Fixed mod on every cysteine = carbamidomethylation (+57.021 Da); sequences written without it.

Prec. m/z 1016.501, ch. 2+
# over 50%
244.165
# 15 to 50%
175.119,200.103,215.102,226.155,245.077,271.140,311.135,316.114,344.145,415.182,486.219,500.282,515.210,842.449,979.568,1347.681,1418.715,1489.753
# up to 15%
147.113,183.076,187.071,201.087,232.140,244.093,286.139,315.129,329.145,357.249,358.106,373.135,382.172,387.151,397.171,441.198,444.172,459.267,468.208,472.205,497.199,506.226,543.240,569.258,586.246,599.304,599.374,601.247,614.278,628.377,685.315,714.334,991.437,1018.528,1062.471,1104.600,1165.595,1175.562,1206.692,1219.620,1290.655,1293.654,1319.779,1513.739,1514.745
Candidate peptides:
  VDEAQAAGADYVGGEELIPK | very high, 99%
Calculated mass: 2030.9797 Da; Share of listed intensity explained: 63%; Cleavages seen: 13 of 19; Order taken from the database: V1-D2, Y11-E15, E16-L17
Annotation:
y1: 147.11
internal EA-H2O: 183.08
internal AD: 187.07
internal AQ: 200.10
internal EA: 201.09
b2: 215.10
y2-H2O: 226.16
internal GAD: 244.09
y2: 244.17
internal DE: 245.08
internal AQA: 271.14
internal EAQ-H2O: 311.14
internal AGAD: 315.13
internal DEA: 316.11
internal EAQ: 329.15
b3: 344.15
y3: 357.25
internal GGEE: 373.14
b4-H2O: 397.17
b4: 415.18
internal DEAQ: 444.17
b5: 543.24
y5: 599.37
b6: 614.28
b7: 685.32
y10: 1104.60
y11: 1219.62
y12: 1290.66
y13: 1347.68
y14: 1418.72
y15: 1489.75

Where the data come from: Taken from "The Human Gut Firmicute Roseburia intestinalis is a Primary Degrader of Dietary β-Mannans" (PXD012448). Derived from Roseburia intestinalis L1-82. The study asks how the gut Firmicute Roseburia intestinalis degrades dietary β-mannans. Cultures grown on YCFA with glucose or acetylated galactoglucomannan (AcGGM) as sole carbon source were compared by label-free proteomics of gel-fractionated proteins. Recorded for this sample: strain: L1-82; genome: PRJNA30005; medium: YCFA with 0.5% glucose; time: mid-exponential phase. Proteolysis: trypsin. Measured on Q Exactive (HCD).